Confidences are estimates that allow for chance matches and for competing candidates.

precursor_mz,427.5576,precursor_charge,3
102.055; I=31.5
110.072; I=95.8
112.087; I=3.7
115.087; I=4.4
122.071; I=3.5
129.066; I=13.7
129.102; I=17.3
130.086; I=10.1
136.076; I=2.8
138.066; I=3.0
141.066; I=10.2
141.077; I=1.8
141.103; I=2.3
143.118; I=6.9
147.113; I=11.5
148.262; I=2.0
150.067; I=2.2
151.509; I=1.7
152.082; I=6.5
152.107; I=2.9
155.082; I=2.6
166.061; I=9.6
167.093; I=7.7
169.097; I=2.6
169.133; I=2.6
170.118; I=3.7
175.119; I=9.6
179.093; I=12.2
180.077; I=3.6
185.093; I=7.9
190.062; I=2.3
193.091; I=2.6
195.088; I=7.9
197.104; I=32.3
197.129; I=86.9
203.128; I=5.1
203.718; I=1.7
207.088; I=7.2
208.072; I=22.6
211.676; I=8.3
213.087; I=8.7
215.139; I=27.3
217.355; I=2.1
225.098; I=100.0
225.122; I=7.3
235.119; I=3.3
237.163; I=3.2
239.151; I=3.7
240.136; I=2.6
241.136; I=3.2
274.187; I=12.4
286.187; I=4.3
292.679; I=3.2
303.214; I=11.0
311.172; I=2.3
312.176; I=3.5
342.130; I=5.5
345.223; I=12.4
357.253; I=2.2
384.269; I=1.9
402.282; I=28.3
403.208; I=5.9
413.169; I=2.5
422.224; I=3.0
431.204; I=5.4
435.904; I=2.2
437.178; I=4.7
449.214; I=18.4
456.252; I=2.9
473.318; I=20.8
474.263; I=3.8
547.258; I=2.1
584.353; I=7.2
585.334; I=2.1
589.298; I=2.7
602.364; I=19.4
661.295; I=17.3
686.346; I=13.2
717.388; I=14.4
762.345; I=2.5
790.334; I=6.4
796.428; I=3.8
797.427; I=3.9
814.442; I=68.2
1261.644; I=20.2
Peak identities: 102.055 [a_1], 110.072 [imm(H)], 112.087 [imm(R-NH3)], 129.102 [y_1-H2O], 130.086 [y_1-NH3], 147.113 [y_1], 185.093 [int. PD-CO], 197.104 [int. SH-CO], 207.088 [int. SH-H2O], 213.087 [int. PD], 215.139 [a_2], 225.098 [int. SH], 225.122 [b_2-H2O], 235.119 [int. HP], 237.163 [y_4 2+], 286.187 [y_2-NH3], 292.679 [y_5-H2O 2+], 303.214 [y_2], 342.130 [int. PDE], 384.269 [y_3-H2O], 402.282 [y_3], 413.169 [int. PDEA], 437.178 [int. SHPD], 449.214 [b_4-H2O], 473.318 [y_4], 584.353 [y_5-H2O], 585.334 [y_5-NH3], 602.364 [y_5], 661.295 [b_6-H2O], 717.388 [y_6], 790.334 [b_7-H2O], 796.428 [y_7-H2O], 797.427 [y_7-H2O 13C], 814.442 [y_7]
Match: ELSHPDEAVRK
Est. probability: 99%
Modified residues: none
Elemental formula: C54H89N17O19
Precursor mass error: -0.9 ppm
Explained intensity: 63%
Backbone bonds with an ion: 7 of 10
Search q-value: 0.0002
Organism: Cupriavidus necator
Order not fixed by the main ion series: E1-H4

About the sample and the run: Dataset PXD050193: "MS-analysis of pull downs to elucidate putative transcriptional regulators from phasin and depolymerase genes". The specimen is from Cupriavidus necator H16. Sample details: strain: Re2058/pCB113 (derived from H16); material: promoter pull-down eluate from crude protein extract; medium: mineral salts medium with canola oil and urea; treatment: promoter DNA pull-down. The digestion used trypsin. Acquisition instrument: Q Exactive HF. Where isotope peaks gave a fragment's charge, it was converted to its singly charged m/z.